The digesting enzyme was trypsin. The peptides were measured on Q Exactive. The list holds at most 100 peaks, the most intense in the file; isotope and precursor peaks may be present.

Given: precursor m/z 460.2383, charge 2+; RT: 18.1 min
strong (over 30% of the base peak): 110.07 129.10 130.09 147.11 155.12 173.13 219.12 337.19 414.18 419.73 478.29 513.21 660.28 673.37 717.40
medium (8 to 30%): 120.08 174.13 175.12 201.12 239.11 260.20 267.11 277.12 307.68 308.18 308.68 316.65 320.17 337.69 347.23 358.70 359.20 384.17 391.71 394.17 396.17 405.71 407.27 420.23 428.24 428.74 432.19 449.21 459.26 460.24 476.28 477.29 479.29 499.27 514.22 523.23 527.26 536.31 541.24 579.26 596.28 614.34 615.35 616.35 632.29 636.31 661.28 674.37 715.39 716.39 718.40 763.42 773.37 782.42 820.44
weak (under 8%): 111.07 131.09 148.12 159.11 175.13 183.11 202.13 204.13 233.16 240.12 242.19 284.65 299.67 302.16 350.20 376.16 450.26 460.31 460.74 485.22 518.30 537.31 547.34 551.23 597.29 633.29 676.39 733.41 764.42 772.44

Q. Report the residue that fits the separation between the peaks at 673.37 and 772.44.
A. The spacing comes out at 99.07. That corresponds to valine (V), residue mass 99.07.

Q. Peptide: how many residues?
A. Residues: 7.

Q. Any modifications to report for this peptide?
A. Yes, the peptide bears oxidation on M1.

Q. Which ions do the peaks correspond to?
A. 147.11 [y1 +K], 260.20 [y2 +I], 407.27 [y3 +F], 536.31 [y4 +E], 673.37 [y5 +H], 337.19 [y5(2+)], 772.44 [y6 +V], 384.17 [b3 +M[Oxidation]VH], 513.21 [b4 +E], 660.28 [b5 +F], 773.37 [b6 +I], 129.10 [y1-H2O], 130.09 [y1-NH3], 242.19 [y2-H2O], 518.30 [y4-H2O], 183.11 [b2-CH4SO], 320.17 [b3-CH4SO], 449.21 [b4-CH4SO], 596.28 [b5-CH4SO], 219.12 [a2], 485.22 [a4], 632.29 [a5], 428.24 [precursor-CH4SO(2+)], 460.24 [precursor(2+)], 396.17 [int HEF-H2O], 414.18 [int HEF], 527.26 [int HEFI], 110.07 [Imm-H], 120.08 [Imm-F], 111.07 [Imm-H M+1], 131.09 [y1-NH3 M+1], 148.12 [y1 M+1], 337.69 [y5(2+) M+1], 428.74 [precursor-CH4SO(2+) M+1], 460.74 [precursor(2+) M+1], 514.22 [b4 M+1], 537.31 [y4 M+1], 597.29 [b5-CH4SO M+1], 633.29 [a5 M+1], 661.28 [b5 M+1], 674.37 [y5 M+1]

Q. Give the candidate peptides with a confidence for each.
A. M[Oxidation]VHEFIK
Estimated confidence: 0.99
Could also be: none